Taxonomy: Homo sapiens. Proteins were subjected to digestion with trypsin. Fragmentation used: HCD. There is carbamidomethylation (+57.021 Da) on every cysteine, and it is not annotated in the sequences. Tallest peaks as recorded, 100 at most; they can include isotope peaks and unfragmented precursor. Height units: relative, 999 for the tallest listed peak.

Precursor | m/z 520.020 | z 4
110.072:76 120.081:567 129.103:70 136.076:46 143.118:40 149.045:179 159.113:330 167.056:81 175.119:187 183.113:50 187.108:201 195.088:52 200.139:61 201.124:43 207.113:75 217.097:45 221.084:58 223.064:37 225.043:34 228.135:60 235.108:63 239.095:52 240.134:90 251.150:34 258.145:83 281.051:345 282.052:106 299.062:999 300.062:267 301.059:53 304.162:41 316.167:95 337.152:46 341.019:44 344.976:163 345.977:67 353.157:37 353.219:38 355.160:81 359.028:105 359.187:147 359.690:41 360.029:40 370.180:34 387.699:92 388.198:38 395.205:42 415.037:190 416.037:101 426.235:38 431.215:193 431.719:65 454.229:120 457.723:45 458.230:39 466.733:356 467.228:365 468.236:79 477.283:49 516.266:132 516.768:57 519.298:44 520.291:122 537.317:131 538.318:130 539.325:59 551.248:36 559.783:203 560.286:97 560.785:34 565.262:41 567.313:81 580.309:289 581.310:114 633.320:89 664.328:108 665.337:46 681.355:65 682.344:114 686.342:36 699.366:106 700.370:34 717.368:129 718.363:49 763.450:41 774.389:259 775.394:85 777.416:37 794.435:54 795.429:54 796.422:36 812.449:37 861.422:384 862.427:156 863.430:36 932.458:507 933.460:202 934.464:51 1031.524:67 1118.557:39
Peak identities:
- Imm-H, 110.07
- Imm-F, 120.08
- Imm-Y, 136.08
- int(SV-CO), 159.11
- y1, 175.12
- int(SV), 187.11
- int(GH), 195.09
- int(LN-CO), 200.14
- int(FS-CO), 207.11
- int(FS-H2O), 217.10
- int(LN), 228.14
- int(FS), 235.11
- b2-H2O, 240.13
- int(HL), 251.15
- b2, 258.15
- y2, 304.16
- int(ASGH), 353.16
- b3-H2O, 355.16
- y5++, 359.19
- y5++ isotope, 359.69
- y6++, 387.70
- y6++ isotope, 388.20
- int(SGHL), 395.21
- y7++, 431.22
- y7++ isotope, 431.72
- b4-H2O, 454.23
- y8-H2O++, 457.72
- y8++, 466.73
- y3, 467.23
- y9++, 516.27
- y9++ isotope, 516.77
- y10++, 559.78
- y10++ isotope, 560.29
- y10++ 2nd isotope, 560.79
- b5-H2O, 567.31
- y4, 580.31
- y4 isotope, 581.31
- y11++, 633.32
- b6-H2O, 681.36
- b6-NH3, 682.34
- b6, 699.37
- b6 isotope, 700.37
- y5, 717.37
- y6, 774.39
- y6 isotope, 775.39
- b7-H2O, 794.44
- b7, 812.45
- y7, 861.42
- y7 isotope, 862.43
- y7 2nd isotope, 863.43
- y8, 932.46
- y8 isotope, 933.46
- y8 2nd isotope, 934.46
- y9, 1031.52
- y10, 1118.56
Assignment: EKDVLNIFSVASGHLYER (confidence 90%)
Elemental formula: C93H145N25O29
Theoretical neutral mass: 2076.0640 Da
Explained intensity: 61%
Bonds covered: 13 of 17
Protein: UDP-glucose:glycoprotein glucosyltransferase 2 (UGGT2, Q9NYU1)
Species: Homo sapiens
Measured neutral mass: 2076.051 Da
Order taken from the database: E1-K2, D3-N6